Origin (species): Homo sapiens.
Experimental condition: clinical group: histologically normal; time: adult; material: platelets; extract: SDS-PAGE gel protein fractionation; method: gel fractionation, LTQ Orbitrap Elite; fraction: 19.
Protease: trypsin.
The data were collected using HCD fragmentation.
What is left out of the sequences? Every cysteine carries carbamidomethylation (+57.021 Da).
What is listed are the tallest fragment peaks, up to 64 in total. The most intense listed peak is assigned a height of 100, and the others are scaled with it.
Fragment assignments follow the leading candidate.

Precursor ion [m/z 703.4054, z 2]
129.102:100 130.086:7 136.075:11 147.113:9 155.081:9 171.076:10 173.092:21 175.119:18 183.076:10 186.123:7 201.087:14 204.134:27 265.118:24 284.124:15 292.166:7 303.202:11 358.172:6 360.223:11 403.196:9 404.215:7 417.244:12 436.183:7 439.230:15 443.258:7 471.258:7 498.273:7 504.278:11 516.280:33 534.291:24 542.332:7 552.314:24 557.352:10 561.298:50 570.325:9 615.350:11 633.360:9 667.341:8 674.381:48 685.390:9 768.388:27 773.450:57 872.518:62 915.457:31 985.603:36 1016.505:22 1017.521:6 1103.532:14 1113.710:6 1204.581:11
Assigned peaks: 147.11 -> y1 +K | 204.13 -> y2 +G | 303.20 -> y3 +V | 360.22 -> y4 +G | 417.24 -> y5 +G | 504.28 -> y6 +S | 561.30 -> y7 +G | 674.38 -> y8 +L | 773.45 -> y9 +V | 872.52 -> y10 +V | 985.60 -> y11 +L | 557.35 -> y12(2+) +K | 534.29 -> b4 | 633.36 -> b5 +V | 129.10 -> y1-H2O | 130.09 -> y1-NH3 | 186.12 -> y2-H2O | 403.20 -> b3-H2O | 516.28 -> b4-H2O | 615.35 -> b5-H2O | 443.26 -> b8-NH3(2+) | 265.12 -> a2 | 292.17 -> YK internal | 136.08 -> Imm-Y
Rank 1: EYKLVVLGSGGVGK 99%
Chemical formula: C64H108N16O19 | Theoretical neutral mass: 1404.7977 Da | Precursor error: -1.0 ppm | Matched intensity: 65% | Bond coverage: 12 of 13 | Measured neutral mass: 1404.796 Da